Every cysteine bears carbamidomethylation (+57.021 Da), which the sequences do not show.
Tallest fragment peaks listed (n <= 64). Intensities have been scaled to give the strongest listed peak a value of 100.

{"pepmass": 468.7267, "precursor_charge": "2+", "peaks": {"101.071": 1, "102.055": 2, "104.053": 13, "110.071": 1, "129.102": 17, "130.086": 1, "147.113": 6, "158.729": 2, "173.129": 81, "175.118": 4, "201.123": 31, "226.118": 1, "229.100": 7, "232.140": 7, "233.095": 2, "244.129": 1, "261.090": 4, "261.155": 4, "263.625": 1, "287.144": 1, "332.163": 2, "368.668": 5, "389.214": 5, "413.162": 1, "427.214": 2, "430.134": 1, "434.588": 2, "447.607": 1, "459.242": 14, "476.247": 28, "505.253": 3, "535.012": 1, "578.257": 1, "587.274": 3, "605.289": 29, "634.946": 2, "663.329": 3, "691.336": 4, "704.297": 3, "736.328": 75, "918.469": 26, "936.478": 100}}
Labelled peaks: y(1) +K 147.11; y(2) +N 261.16; y(4) +GA 389.21; y(5) +S 476.25; y(6) +E 605.29; y(7) +M 736.33; y(7)(2+) 368.67; b(2) +SL 201.12; b(3) +M 332.16; y(1)-H2O 129.10; y(1)-NH3 130.09; y(2)-NH3 244.13; y(6)-H2O 587.27; a(2) 173.13; internal ME-CO 233.10; internal ME 261.09; imm(E) 102.06; imm(M) 104.05
Ranking:
* SLMESGANK (99%)
Mods: none; Precursor error: +0.7 ppm; Explained intensity: 62%; Cleavages seen: 6 of 8; Organism: Homo sapiens; Measured neutral mass: 935.439 Da; Residues the ladder does not order: S1-L2, G6-A7

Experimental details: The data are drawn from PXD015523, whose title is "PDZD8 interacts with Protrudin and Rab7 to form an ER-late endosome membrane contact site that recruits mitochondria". Species sampled: Homo sapiens. The study identifies interaction partners of the ER protein PDZD8 and of Protrudin (ZFYVE27) to characterise an ER–late endosome membrane contact site. Endogenous proteins were immunoprecipitated from crosslinked HCT116 cells with anti-PDZD8 or anti-Protrudin antibodies, or without antibody as control, in three biological replicates each, and analysed by label-free mass spectrometry. The sample: strain: HCT116; material: cells; treatment: DSP crosslinking; extract: immunoprecipitation, on-bead tryptic digest. Protease used: trypsin. What were the spectra measured on? Q Exactive Plus. Fragments with a clear isotope pattern were recalculated as singly charged ions.